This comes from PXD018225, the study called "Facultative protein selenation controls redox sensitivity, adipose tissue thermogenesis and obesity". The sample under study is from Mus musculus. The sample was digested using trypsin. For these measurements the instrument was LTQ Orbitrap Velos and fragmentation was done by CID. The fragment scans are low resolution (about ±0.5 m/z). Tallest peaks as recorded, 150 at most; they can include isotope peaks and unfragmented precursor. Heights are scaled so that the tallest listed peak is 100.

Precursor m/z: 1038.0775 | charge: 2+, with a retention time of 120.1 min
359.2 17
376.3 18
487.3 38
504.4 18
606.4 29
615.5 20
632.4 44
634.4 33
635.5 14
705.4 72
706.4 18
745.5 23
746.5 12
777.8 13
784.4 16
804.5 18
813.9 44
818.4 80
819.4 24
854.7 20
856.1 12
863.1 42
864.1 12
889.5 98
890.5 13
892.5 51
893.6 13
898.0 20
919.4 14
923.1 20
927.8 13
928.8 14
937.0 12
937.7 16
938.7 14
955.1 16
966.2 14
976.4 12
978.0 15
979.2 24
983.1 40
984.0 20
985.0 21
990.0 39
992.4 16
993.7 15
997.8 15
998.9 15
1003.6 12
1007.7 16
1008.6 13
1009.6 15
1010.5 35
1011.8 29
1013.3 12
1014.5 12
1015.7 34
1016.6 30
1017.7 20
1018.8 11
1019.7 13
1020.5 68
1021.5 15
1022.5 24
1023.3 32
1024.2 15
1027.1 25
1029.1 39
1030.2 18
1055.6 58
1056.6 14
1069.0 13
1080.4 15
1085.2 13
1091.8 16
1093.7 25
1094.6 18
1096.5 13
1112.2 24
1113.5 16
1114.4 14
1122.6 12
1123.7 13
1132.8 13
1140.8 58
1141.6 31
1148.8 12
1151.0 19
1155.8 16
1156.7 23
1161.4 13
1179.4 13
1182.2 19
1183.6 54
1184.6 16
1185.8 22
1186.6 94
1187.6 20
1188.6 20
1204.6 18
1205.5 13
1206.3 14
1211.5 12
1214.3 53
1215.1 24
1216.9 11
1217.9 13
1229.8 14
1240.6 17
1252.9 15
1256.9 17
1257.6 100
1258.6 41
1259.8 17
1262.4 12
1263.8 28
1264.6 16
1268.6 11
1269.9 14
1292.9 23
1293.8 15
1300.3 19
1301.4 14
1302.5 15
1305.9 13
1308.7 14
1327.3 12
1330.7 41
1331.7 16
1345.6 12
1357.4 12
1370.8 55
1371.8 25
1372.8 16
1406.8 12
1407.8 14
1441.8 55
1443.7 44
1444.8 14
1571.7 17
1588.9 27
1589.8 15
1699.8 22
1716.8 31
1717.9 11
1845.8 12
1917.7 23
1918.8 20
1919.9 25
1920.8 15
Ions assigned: y1 +K(+229.16) 376.3, y2 +Q 504.4, y3 +Q 632.4, y4 +I 745.5, y5 +F 892.5, y6 +Y 1055.6, y7 +M 1186.6, y8 +A 1257.6, y9 +L 1370.8, y10 +A 1441.8, y11 +F 1588.9, y12 +Q 1716.8, b1 +(+229.16)-E 359.2, b2 +Q 487.3, b3 +F 634.4, b4 +A 705.4, b5 +L 818.4, b6 +A 889.5, b7 +M 1020.5, b8 +Y 1183.6, b9 +F 1330.7, b10 +I 1443.7, b12 +QQ 1699.8, a3 606.4, precursor-H2O^2+ 1029.1, b3 iso1 635.5, b4 iso1 706.4, y4 iso1 746.5, b5 iso1 819.4, b6 iso1 890.5, y5 iso1 893.6, b7 iso1 1021.5, y6 iso1 1056.6, b8 iso1 1184.6, y7 iso1 1187.6, y8 iso1 1258.6, b9 iso1 1331.7, y9 iso1 1371.8, b10 iso1 1444.8, y11 iso1 1589.8, y12 iso1 1717.9
Rank 1: (+229.16)-EQFALAMYFIQQK(+229.16)
Conf.: very strong, 99%
Next best: none found
Mods: a TMT 6/10/11-plex tag on the N-terminus and a TMT 6/10/11-plex tag on K13 | Matched intensity: 42% | Cleavages seen: 12 of 12 | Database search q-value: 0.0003 | Precursor neutral mass: 2074.140 Da | Stretches of unproven order: none